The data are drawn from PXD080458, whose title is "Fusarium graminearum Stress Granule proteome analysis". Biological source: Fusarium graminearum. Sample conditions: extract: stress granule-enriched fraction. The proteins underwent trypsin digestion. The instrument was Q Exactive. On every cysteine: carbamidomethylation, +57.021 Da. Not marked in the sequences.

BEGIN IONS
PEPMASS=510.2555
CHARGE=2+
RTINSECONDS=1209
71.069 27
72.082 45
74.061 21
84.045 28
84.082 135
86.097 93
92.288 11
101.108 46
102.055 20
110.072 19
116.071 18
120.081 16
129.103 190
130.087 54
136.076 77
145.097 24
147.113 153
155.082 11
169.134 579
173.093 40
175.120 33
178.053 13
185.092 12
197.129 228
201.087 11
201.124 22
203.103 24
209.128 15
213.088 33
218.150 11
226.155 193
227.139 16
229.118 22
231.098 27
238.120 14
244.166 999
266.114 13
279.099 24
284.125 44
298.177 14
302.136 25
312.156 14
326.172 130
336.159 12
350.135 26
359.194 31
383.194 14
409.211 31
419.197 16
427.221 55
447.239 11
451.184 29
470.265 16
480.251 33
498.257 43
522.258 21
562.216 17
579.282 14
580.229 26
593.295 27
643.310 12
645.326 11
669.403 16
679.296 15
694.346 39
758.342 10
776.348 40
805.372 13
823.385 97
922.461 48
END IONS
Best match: PVETAYDPK
Match probability: 99%
Modified residues: none
Formula: C46H70N10O16
Precursor error: -0.7 ppm
Explained intensity: 90%
Bond coverage: 8 of 8
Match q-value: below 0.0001
Source protein: NADP-dependent oxidoreductase domain-containing protein (FUG_LOCUS144991, A0A2H3GDA2)
Position in protein: 2-10
Order not shown by the fragments: none
Ions assigned: 72.082 (immonium V), 74.061 (immonium T), 84.045 (immonium E-18), 84.082 (immonium K-17), 101.108 (immonium K), 102.055 (immonium E), 129.103 (y1-18), 130.087 (y1-17), 136.076 (immonium Y), 145.097 (int. TA-28), 147.113 (y1), 155.082 (int. TA-18), 169.134 (a2), 173.093 (int. TA), 185.092 (int. DP-28), 197.129 (b2), 201.124 (int. VE-28), 203.103 (int. ET-28), 213.088 (int. DP), 226.155 (y2-18), 227.139 (y2-17), 229.118 (int. VE), 231.098 (int. ET), 244.166 (y2), 279.099 (int. YD), 284.125 (int. ETA-18), 298.177 (a3), 302.136 (int. ETA), 326.172 (b3), 336.159 (int. TAY), 350.135 (int. AYD), 359.194 (y3), 409.211 (b4-18), 427.221 (b4), 451.184 (int. TAYD), 470.265 (a5), 480.251 (b5-18), 498.257 (b5), 522.258 (y4), 593.295 (y5), 643.310 (b6-18), 694.346 (y6), 758.342 (b7-18), 776.348 (b7), 805.372 (y7-18), 823.385 (y7), 922.461 (y8)